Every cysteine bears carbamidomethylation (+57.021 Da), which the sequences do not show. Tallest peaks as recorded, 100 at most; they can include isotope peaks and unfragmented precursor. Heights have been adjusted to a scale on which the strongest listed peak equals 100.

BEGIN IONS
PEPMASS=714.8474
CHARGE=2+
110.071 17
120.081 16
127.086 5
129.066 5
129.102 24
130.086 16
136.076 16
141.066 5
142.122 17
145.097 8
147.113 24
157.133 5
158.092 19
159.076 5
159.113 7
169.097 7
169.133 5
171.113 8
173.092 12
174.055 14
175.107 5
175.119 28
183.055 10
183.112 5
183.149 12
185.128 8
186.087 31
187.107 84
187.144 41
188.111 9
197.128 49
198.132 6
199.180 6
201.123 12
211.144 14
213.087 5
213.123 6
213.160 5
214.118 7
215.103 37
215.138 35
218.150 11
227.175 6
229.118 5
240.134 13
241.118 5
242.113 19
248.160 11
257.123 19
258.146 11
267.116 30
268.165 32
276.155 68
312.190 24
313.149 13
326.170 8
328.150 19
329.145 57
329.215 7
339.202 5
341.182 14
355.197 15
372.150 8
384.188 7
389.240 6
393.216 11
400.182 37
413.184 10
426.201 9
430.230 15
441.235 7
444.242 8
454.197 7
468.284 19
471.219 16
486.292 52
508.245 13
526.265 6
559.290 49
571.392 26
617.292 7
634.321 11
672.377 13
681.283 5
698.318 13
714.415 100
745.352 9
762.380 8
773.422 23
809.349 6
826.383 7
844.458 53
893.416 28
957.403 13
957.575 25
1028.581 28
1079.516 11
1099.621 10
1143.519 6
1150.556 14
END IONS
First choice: ITASVMQW(kyn)DM(ox)VK
Conf.: good
Explained intensity: 23%; Precursor neutral mass: 1427.680 Da; Residues the ladder does not order: I1-T2, S4-V5, M10-V11
Peak assignments: y1-H2O 129.102, y1-NH3 130.086, y1 147.113, a2 187.144, b2-H2O 197.128, b2-H2O iso1 198.132, b2 215.138, b3-H2O 268.165, y3-CH4SO 329.215, b4-H2O 355.197, y3 393.216, y4-CH4SO 444.242, y4 508.245, y5-CH4SO 634.321, y5-NH3 681.283, y5 698.318, y6-CH4SO 762.380, y6-NH3 809.349, y6 826.383, y7-CH4SO 893.416, y7 957.403, y9-CH4SO 1079.516, y9 1143.519, y10-CH4SO 1150.556

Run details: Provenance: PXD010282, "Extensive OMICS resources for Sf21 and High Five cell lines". The study covers Spodoptera frugiperda and Trichoplusia ni. The sample: strain: Sf21; material: cells; extract: tryptic peptides, high pH reversed-phase prefractionated; method: MaxQuant Andromeda peak list, HCD FTMS. Protease for the digest: trypsin. Fragments with a clear isotope pattern were recalculated as singly charged ions.